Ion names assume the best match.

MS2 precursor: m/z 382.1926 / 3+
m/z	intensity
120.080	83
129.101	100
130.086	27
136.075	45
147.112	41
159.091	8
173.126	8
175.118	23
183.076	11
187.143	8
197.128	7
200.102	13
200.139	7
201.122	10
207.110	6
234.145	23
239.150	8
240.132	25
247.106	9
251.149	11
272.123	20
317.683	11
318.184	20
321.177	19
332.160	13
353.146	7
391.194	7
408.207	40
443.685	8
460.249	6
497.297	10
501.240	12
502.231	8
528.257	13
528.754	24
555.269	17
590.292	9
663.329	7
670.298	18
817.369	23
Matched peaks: y1+ (147.112), y2+ (234.145), y3+ (321.177), y4+ (408.207), y5+ (555.269), y6+ (670.298), y7+ (817.369), b2+ (200.102), b5+ (590.292), y1-H2O+ (129.101), y1-NH3+ (130.086), y9-H2O++ (528.257), y9-NH3++ (528.754), b2-NH3+ (183.076), int KFD (391.194), immonium F (120.080)
Shortlist:
  AQKFDFSSSK (firm, 99%)
Mods: none | Molecular formula: C51H77N13O17 | Precursor mass error: -0.1 ppm | Explained intensity: 61% | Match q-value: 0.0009 | Organism: Caenorhabditis elegans

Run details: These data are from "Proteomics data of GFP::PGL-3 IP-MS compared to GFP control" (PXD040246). The sample originates from Caenorhabditis elegans. The enzyme used for digestion was trypsin. The measurements used Orbitrap Exploris 480 as the mass spectrometer and HCD for fragmentation.